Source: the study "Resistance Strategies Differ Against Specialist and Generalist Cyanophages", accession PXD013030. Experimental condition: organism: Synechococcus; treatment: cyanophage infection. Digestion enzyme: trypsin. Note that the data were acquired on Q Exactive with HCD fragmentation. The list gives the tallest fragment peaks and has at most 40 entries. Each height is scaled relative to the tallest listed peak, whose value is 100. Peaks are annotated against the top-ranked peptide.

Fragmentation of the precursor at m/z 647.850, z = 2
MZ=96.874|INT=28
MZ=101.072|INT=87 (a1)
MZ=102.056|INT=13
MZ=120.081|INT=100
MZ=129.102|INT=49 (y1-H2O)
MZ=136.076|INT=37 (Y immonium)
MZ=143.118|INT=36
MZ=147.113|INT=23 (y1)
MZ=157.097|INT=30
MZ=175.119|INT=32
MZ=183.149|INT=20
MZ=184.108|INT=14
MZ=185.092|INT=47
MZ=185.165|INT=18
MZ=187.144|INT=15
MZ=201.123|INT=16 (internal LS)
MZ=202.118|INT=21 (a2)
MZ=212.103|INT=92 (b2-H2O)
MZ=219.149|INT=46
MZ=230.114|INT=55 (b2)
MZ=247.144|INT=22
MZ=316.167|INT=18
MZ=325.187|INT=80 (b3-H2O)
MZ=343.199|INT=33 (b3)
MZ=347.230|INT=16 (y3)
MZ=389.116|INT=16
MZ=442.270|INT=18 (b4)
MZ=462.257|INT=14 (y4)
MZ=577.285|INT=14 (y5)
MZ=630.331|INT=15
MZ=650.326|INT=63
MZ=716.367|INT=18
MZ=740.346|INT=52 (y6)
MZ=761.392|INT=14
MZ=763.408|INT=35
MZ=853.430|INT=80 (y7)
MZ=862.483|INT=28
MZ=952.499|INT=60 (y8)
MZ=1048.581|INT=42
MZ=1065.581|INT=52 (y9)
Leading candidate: (+57.02)-ATLVIYDDLSK
Match confidence: 0.65
Measured neutral mass: 1293.685 Da